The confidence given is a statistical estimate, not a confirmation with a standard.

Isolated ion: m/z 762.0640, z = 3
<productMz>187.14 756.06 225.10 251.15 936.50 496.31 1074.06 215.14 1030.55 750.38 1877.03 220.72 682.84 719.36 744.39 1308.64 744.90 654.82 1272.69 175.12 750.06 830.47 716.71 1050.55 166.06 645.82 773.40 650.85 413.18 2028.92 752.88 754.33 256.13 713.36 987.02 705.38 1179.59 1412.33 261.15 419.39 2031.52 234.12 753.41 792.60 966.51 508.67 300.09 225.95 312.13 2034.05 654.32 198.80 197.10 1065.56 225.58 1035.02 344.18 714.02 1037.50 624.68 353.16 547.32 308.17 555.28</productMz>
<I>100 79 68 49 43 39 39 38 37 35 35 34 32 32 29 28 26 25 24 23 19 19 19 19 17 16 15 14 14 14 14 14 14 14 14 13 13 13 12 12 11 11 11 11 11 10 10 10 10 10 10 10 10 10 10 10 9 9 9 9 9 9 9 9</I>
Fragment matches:
y8^2+ 496.31
y14^2+ 830.47
y16^2+ 936.50
y17^2+ 987.02
y18^2+ 1030.55
y19^2+ 1074.06
b2 225.10
b3 312.13
b4 413.18
y19-NH3^2+ 1065.56
a2 197.10
parent-H2O^3+ 756.06
int(TLE) 344.18
Candidate: HSSTPDHTSTLEPPRLPQRK (0.90)
PTMs: none
Elemental formula: C97H158N32O32
Calculated monoisotopic mass: 2283.1720 Da
Explained intensity: 29%
Species: Homo sapiens
Neutral mass: 2283.170 Da

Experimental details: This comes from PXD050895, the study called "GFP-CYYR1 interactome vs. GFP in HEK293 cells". In terms of species, the sample is from Homo sapiens. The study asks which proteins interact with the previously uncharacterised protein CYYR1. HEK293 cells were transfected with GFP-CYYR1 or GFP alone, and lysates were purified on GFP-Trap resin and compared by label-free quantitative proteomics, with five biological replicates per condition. GFP-Trap pull-down from transfected HEK293 lysates, on-bead trypsin/LysC digestion, C18 StageTip desalting; nanoLC (50 cm C18, 91 min gradient) on Q Exactive HF-X, data-dependent top-20 HCD, label-free quantification. Conditions of this sample: strain: HEK293; material: cell lysate; extract: GFP-Trap affinity pull-down. Enzymatic digestion was performed using trypsin. The mass spectrometer used was Q Exactive HF-X, with HCD as the fragmentation method.